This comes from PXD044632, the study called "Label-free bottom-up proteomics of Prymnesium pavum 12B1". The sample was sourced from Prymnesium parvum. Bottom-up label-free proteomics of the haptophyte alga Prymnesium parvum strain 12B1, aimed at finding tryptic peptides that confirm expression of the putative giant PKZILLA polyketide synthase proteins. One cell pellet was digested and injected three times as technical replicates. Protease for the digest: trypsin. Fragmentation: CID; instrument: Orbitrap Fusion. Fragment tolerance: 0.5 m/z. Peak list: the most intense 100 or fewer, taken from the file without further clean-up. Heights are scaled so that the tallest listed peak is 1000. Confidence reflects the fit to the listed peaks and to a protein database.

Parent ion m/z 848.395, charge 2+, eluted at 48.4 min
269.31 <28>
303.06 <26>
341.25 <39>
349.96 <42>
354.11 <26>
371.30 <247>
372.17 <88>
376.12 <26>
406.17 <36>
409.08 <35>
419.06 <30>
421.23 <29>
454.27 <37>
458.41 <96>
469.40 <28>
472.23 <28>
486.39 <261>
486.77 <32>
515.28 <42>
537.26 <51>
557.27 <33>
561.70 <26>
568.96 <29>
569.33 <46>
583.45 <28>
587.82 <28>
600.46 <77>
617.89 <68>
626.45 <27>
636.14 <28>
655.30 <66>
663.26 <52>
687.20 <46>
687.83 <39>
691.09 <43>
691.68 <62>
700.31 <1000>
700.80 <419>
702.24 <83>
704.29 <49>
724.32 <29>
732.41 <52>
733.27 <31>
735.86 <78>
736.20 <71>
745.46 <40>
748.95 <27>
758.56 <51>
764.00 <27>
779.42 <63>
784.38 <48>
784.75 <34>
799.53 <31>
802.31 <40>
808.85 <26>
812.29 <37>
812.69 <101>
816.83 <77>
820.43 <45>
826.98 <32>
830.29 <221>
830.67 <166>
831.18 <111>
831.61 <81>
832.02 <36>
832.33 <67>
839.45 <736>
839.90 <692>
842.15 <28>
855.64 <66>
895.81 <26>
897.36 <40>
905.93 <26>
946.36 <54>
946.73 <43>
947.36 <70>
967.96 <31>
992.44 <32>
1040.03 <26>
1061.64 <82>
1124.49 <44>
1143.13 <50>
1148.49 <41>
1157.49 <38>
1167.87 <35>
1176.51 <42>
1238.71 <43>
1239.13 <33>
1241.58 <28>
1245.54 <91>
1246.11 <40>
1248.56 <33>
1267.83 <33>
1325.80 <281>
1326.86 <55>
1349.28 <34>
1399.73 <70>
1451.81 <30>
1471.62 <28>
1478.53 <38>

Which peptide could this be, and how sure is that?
{"QPAPGPSDDGSSNPLTR": "99%"}

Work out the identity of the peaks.
269.31 [a3+] | 371.30 [y3-H2O+] | 372.17 [y3-H2O+ isotope] | 469.40 [y4-NH3+] | 486.39 [y4+] | 583.45 [y5-NH3+] | 600.46 [y5+] | 700.31 [y14++] | 732.41 [b8-H2O+] | 839.45 [prec-H2O++] | 992.44 [b11-NH3+] | 1061.64 [y10+] | 1245.54 [y12+] | 1399.73 [y14+]

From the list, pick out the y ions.
y4, y5, y10, y12 and y14.

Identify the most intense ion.
m/z 700.31: y14++, the last 14 residues (PGPSDDGSSNPLTR), charge 2+.